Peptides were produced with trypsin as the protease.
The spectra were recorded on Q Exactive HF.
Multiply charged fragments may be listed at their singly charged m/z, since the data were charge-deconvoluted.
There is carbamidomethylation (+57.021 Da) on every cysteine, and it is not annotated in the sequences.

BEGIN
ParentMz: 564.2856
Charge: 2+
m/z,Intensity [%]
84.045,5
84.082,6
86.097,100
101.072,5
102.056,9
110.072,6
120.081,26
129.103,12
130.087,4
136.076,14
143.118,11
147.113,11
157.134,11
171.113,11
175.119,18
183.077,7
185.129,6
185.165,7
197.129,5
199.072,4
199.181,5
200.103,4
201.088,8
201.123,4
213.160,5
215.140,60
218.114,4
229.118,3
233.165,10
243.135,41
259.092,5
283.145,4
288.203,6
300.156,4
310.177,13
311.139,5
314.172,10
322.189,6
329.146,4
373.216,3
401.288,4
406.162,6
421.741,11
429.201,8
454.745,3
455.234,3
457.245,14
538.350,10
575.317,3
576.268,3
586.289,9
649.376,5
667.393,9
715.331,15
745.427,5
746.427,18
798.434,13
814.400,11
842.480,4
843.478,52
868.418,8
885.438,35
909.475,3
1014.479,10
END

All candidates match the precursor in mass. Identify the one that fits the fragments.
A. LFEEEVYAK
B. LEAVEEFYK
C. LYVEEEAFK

Candidate B. Counting the matched b and y ions gives 2 for A, 10 for B and 2 for C.

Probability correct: 99%
Fragment assignments:
147.113  y1
310.177  y2
457.245  y3
586.289  y4
715.331  y5
814.400  y6
885.438  y7
1014.479  y8
243.135  b2
314.172  b3
129.103  y1-H2O
130.087  y1-NH3
868.418  y7-NH3
215.140  a2
143.118  internal AV-CO
171.113  internal AV
183.077  internal EA-H2O
201.088  internal EA
201.123  internal VE-CO
229.118  internal VE
259.092  internal EE
283.145  internal FY-CO
300.156  internal EAV
311.139  internal FY
406.162  internal EEF
429.201  internal EAVE
84.045  imm E-H2O
84.082  imm K-NH3
86.097  imm L/I
102.056  imm E
120.081  imm F
136.076  imm Y